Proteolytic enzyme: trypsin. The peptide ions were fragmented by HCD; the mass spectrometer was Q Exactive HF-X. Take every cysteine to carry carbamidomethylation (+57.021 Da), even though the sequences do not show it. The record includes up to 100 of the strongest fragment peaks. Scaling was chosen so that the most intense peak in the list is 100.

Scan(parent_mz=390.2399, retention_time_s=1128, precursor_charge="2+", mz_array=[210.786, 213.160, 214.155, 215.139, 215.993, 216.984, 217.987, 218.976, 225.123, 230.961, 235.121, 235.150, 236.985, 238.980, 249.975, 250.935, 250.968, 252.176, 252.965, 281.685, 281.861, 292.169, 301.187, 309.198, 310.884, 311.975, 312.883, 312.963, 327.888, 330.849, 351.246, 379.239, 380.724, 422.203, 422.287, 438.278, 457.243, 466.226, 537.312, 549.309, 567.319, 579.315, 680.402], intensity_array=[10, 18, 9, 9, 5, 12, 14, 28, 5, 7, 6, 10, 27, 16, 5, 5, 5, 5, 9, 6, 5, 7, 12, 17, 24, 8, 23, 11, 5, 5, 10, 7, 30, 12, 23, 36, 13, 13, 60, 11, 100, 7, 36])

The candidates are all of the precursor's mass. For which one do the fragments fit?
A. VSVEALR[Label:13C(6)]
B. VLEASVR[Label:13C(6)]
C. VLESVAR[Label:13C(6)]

The answer is C.

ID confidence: very strong
Annotation:
213.16  b2
235.15  y2-NH3
252.18  y2
351.25  y3
438.28  y4
549.31  y5-H2O
567.32  y5
680.40  y6